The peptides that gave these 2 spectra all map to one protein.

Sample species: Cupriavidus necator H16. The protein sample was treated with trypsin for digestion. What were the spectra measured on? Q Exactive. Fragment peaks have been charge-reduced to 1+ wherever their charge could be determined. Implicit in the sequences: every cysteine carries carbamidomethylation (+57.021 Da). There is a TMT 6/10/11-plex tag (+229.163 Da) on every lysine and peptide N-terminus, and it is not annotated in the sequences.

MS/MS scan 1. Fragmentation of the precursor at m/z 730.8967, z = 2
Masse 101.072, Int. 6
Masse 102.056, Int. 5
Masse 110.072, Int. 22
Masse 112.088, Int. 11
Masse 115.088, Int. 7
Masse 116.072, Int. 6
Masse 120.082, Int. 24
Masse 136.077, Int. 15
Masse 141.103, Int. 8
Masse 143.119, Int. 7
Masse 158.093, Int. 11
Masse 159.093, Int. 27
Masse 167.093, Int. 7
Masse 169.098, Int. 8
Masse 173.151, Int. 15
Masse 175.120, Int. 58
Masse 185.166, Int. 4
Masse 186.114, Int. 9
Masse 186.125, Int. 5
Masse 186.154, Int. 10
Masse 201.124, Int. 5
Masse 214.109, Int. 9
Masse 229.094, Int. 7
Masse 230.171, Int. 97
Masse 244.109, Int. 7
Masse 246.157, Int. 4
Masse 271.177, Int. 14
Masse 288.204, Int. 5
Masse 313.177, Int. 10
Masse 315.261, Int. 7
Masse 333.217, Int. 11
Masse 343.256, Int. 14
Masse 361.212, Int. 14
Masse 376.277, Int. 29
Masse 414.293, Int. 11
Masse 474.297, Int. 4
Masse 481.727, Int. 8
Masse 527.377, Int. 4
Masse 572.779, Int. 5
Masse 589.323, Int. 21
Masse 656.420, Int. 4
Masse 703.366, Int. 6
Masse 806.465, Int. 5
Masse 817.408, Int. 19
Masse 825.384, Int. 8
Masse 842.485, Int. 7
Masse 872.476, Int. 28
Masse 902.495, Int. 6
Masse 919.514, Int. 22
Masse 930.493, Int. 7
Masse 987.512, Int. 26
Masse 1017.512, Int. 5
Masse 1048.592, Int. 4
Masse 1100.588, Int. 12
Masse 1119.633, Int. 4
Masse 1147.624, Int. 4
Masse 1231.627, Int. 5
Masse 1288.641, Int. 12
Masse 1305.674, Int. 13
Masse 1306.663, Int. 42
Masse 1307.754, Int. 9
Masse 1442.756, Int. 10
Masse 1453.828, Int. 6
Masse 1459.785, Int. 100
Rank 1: MLDNNIGWIR
Reliability: very strong
Annotated peaks: imm(R-NH3) = 112.088, y1-NH3 = 158.093, imm(W) = 159.093, y1 = 175.120, whole tag = 230.171, y2-NH3 = 271.177, y2 = 288.204, a1 = 333.217, b1 = 361.212, b2 = 474.297, b3 = 589.323, b4 = 703.366, b5 = 817.408, y7 = 872.476, a6 = 902.495, b6 = 930.493, b7 = 987.512, y9 = 1100.588

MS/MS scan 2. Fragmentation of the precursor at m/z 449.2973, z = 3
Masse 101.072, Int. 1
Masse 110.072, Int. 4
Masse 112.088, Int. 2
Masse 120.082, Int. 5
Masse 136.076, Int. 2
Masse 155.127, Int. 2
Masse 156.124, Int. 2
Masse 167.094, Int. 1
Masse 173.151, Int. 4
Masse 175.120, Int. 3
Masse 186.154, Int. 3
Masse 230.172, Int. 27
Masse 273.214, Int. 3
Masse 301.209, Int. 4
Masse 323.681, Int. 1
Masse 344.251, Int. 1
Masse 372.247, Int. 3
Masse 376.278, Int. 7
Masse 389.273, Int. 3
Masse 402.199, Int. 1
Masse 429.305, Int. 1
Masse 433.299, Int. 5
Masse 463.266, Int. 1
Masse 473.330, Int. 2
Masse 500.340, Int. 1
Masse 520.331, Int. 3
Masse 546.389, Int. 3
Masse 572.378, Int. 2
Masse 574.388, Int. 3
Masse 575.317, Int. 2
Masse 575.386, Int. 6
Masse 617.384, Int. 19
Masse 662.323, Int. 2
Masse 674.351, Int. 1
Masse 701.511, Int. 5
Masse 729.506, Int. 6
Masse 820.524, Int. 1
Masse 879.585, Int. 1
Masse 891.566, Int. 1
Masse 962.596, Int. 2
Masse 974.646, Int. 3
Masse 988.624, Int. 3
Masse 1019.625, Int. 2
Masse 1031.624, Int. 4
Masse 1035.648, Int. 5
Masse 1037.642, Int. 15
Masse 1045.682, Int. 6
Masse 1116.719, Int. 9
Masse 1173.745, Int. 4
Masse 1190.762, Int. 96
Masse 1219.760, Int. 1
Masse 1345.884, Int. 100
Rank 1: AAKPSGK
Reliability: very strong
Annotated peaks: whole tag = 230.172, a1 = 273.214, b1 = 301.209, a2 = 344.251, b2 = 372.247, y1 = 376.278, y2 = 433.299, y3 = 520.331, y4 = 617.384, a3 = 701.511, b3 = 729.506, y5 = 974.646, y6 = 1045.682, p = 1345.884

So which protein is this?
C-terminal processing peptidase-3, periplasmic (ctp, Q0KET9).

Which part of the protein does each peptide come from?
MLDNNIGWIR (194-203), AAKPSGK (489-495).

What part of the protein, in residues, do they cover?
They cover 17 of 535 residues (3%).